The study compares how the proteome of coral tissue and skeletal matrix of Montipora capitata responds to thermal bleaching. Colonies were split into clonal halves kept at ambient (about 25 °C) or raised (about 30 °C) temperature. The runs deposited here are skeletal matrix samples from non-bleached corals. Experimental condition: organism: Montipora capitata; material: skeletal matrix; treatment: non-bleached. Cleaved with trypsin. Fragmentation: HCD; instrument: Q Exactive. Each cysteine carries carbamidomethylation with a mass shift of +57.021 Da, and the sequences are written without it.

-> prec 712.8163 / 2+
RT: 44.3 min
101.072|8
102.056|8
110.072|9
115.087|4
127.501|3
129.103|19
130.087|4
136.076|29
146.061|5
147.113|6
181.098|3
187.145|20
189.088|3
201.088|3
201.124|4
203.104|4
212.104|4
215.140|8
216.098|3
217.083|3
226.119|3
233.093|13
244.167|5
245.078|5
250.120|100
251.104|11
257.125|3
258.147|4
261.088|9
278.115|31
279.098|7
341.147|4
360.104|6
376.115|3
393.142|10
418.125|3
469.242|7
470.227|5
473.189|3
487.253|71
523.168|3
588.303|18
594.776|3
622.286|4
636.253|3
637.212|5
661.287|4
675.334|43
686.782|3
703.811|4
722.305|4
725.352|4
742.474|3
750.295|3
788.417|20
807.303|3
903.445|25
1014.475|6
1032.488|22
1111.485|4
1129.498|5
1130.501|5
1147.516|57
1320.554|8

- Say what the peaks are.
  {"a2": 250.120, "y4": 487.253, "y10": 1147.516, "y6": 675.334, "b2": 278.115, "imm. Y": 136.076, "y8": 903.445, "y9": 1032.488, "y7": 788.417, "y1-H2O": 129.103, "y5": 588.303, "internal-YD-CO": 251.104, "b3": 393.142, "b2-NH3": 261.088, "imm. E": 102.056, "internal-YD": 279.098, "y4-H2O": 469.242, "y9-H2O": 1014.475, "y1": 147.113, "internal-DED": 360.104, "b5": 637.212, "y10-H2O isotope": 1130.501, "y10-H2O": 1129.498, "y4-NH3": 470.227, "internal-DE": 245.078, "internal-PN": 212.104, "internal-LS": 201.124, "p-H2O^2+": 703.811, "internal-PNE": 341.147, "y2-H2O": 258.147, "a6": 722.305, "y1-NH3": 130.087, "internal-DEDL": 473.189, "internal-DE-CO": 217.083, "b6": 750.295, "internal-YDED": 523.168, "internal-ST": 189.088, "b3-NH3": 376.115}

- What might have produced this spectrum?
  NYDEDLSTPNEK
Certainty: 99%

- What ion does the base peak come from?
  The ion at m/z 250.120 is a2, corresponding to the first 2 residues (NY), charge 1+, minus CO.